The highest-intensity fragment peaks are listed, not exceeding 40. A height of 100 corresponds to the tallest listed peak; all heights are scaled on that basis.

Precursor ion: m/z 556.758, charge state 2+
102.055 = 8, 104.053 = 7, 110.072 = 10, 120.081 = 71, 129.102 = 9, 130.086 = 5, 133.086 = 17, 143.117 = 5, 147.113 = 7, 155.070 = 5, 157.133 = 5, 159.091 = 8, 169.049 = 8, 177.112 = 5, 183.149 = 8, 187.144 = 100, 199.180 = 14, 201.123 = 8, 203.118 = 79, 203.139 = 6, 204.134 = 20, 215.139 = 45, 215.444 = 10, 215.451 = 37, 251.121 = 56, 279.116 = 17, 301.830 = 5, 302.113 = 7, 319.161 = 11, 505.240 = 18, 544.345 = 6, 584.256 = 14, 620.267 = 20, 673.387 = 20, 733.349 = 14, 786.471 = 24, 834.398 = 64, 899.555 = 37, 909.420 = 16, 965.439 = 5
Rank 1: FMTLDWDGK, probability 99%
PTMs: none; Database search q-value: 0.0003; Source protein: Phosphoglucomutase (pgm, P74643); Protein positions: 290-298; Organism: Synechocystis sp.; Precursor neutral mass: 1111.501 Da; Stretches of unproven order: none
Peak assignments:
102.055 = 8 (unknown), 104.053 = 7 (Imm-M), 110.072 = 10 (unknown), 120.081 = 71 (Imm-F), 129.102 = 9 (y1-H2O), 130.086 = 5 (y1-NH3), 133.086 = 17 (unknown), 143.117 = 5 (unknown), 147.113 = 7 (y1), 155.070 = 5 (unknown), 157.133 = 5 (unknown), 159.091 = 8 (Imm-W), 169.049 = 8 (unknown), 177.112 = 5 (unknown), 183.149 = 8 (unknown), 187.144 = 100 (unknown), 199.180 = 14 (unknown), 201.123 = 8 (unknown), 203.118 = 79 (unknown), 203.139 = 6 (unknown), 204.134 = 20 (y2), 215.139 = 45 (unknown), 215.444 = 10 (unknown), 215.451 = 37 (unknown), 251.121 = 56 (a2), 279.116 = 17 (b2), 301.830 = 5 (unknown), 302.113 = 7 (unknown), 319.161 = 11 (y3), 505.240 = 18 (y4), 544.345 = 6 (unknown), 584.256 = 14 (unknown), 620.267 = 20 (y5), 673.387 = 20 (unknown), 733.349 = 14 (y6), 786.471 = 24 (unknown), 834.398 = 64 (y7), 899.555 = 37 (unknown), 909.420 = 16 (unknown), 965.439 = 5 (y8)

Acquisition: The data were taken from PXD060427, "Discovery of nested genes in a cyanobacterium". In terms of species, the sample is from Synechocystis sp. PCC 6803. The study combined ribosome profiling and deep proteomics to identify nested genes in the cyanobacterium Synechocystis sp. PCC 6803. FLAG-tagged proteins, including nested-gene products and their host-gene products, with sfGFP-FLAG as control, were expressed from a rhamnose-inducible plasmid and subjected to anti-FLAG co-immunoprecipitation in triplicate. The sample: strain: PCC 6803 wild type; material: cells; genotype: wild type carrying rhamnose-inducible FLAG-tagged protein plasmid; medium: CD medium, high-density cultivation; time: 24 h after rhamnose induction; extract: anti-FLAG co-immunoprecipitation eluate. Enzymatic digestion was performed using trypsin. Source instrument: Q Exactive HF. Peaks come from MaxQuant's processed lists, in which most multiply charged fragments are given as 1+.